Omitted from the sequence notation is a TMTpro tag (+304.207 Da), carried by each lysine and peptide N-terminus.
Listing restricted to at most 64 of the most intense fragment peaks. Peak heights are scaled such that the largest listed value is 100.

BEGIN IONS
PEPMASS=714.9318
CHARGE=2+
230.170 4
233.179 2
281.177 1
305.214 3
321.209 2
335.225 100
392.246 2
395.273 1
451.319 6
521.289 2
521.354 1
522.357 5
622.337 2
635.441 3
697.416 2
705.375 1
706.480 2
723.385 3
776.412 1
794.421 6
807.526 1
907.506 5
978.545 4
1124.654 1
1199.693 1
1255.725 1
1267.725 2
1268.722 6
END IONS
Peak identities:
451.319	y1
522.357	y2
635.441	y3
706.480	y4
807.526	y5
392.246	b1
521.289	b2
622.337	b3
723.385	b4
794.421	b5
907.506	b6
978.545	b7
705.375	b4-H2O
776.412	b5-H2O
305.214	cleaved tag
Proposed peptides:
1. SETTALAK - 99%
Intensity explained: 27%
Cleavage: one end was not made by the enzyme
Order taken from the database: none

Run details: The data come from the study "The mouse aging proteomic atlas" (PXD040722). Source species: Mus musculus. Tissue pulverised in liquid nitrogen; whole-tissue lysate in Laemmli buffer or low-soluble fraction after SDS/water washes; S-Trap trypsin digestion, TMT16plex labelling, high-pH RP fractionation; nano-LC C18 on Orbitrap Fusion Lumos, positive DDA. Sample conditions: strain: C57BL/6J; genotype: wild type; mixed in run: ages 6, 15, 24 and 30 months. The peptides come from proteins digested with trypsin. Which instrument? Orbitrap Fusion Lumos.